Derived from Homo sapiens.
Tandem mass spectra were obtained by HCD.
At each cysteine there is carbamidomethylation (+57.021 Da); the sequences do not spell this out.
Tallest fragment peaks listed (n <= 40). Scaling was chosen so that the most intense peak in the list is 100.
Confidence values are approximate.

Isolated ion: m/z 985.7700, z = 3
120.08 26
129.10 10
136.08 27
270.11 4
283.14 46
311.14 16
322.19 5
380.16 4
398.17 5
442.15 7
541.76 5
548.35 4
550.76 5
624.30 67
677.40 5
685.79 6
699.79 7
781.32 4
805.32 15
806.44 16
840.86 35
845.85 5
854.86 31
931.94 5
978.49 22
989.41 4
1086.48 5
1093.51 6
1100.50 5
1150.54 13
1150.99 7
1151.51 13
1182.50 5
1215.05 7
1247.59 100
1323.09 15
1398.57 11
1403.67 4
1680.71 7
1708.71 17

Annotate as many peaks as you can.
322.19 (y2 +RF), 548.35 (y4 +LL), 677.40 (y5 +E), 806.44 (y6 +E), 978.49 (y8 +GD), 1093.51 (y9 +D), 1150.54 (y10 +G), 1247.59 (y11 +P), 624.30 (y11²⁺), 1403.67 (y13 +GV), 1086.48 (y18²⁺), 1150.99 (y19²⁺ +E), 1215.05 (y20²⁺ +K), 1323.09 (y22²⁺ +SE), 311.14 (b2 +FY), 398.17 (b3 +S), 805.32 (b12²⁺), 1708.71 (b13 +V), 854.86 (b13²⁺), 989.41 (b16²⁺ +PGD), 380.16 (b3-H2O), 845.85 (b13-H2O²⁺), 283.14 (a2), 1680.71 (a13), 270.11 (int(PGD)), 442.15 (int(PGDGD)), 120.08 (immonium F), 136.08 (immonium Y)

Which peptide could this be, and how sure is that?
FYSEKECREYCGVPGDGDEELLRF
Posterior probability: 0.99
Other candidates: none in contention